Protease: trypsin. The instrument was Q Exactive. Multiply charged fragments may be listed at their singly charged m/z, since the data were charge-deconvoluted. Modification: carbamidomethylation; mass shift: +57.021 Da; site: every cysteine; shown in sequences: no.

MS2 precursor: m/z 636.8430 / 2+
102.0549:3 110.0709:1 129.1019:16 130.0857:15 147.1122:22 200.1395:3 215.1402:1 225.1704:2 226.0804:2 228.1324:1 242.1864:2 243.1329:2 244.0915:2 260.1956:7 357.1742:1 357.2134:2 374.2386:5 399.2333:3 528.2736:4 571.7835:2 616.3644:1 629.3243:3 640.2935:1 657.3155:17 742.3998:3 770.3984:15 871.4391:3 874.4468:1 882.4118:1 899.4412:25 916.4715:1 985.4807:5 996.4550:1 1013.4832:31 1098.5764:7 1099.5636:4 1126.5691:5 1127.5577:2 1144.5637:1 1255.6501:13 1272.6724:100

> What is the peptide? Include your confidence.
#1 RLEEELENLK: 99%

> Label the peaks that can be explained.
1272.6724: prec | 1013.4832: b8 | 899.4412: b7 | 147.1122: y1 | 657.3155: b5 | 129.1019: y1-H2O | 770.3984: b6 | 130.0857: y1-NH3 | 260.1956: y2 | 1098.5764: a9 | 1126.5691: b9 | 985.4807: y8-H2O | 374.2386: y3 | 528.2736: b4 | 102.0549: imm. E | 399.2333: b3 | 629.3243: a5 | 200.1395: int. NL-CO | 226.0804: int. EN-H2O | 357.2134: y3-NH3 | 244.0915: int. EN | 243.1329: int. LE | 242.1864: y2-H2O | 882.4118: b7-NH3 | 228.1324: int. NL | 996.4550: b8-NH3 | 357.1742: int. LEN | 874.4468: y7 | 215.1402: int. LE-CO | 640.2935: b5-NH3 | 616.3644: y5

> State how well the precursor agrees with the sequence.
Calculation gives m/z 636.8433, hence an error of -0.5 ppm.